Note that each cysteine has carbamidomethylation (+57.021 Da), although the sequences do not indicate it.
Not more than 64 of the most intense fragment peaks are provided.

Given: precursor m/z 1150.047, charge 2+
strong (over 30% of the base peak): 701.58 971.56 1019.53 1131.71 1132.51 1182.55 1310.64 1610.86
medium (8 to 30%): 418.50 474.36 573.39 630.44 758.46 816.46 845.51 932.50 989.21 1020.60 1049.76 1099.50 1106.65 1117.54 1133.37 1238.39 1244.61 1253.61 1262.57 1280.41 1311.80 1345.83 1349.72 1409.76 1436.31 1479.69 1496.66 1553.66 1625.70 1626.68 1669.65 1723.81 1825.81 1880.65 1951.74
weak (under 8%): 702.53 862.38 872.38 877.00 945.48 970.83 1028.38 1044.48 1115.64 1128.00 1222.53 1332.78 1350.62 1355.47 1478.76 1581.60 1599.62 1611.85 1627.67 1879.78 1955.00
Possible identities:
#1 SLMEDIGGSVGAYSSSQGVEGIR 99%
Molecular formula: C95H155N27O37S
Bond coverage: 17 of 22
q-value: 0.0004
From protein: Alanine aminotransferase, mitochondrial (ALT1, P52893)
Species: Saccharomyces cerevisiae
Order not shown by the fragments: L2-D5, G21-R23
Fragment matches: y4 = 474.36, y5 = 573.39, y6 = 630.44, y7 = 758.46, y8 = 845.51, y9 = 932.50, y10 = 1019.53, y11 = 1182.55, y12 = 1253.61, y13 = 1310.64, y14 = 1409.76, y15 = 1496.66, y16 = 1553.66, y17 = 1610.86, y18 = 1723.81, y22++ = 1106.65, b12 = 1117.54, b17 = 1669.65, b19 = 1825.81, b20 = 1955.00, y15-H2O = 1478.76, y15-NH3 = 1479.69, b9-H2O = 872.38, b10-H2O = 971.56, b11-H2O = 1028.38, b12-H2O = 1099.50, b13-H2O = 1262.57, b14-H2O = 1349.72, a9 = 862.38, y10 isotope = 1020.60, y13 isotope = 1311.80, y17 isotope = 1611.85

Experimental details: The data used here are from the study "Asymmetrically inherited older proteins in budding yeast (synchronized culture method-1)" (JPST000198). The origin of the sample is Saccharomyces cerevisiae. The protease here was trypsin. Data were collected on LTQ Orbitrap. The fragment scans are low resolution (about ±0.5 m/z).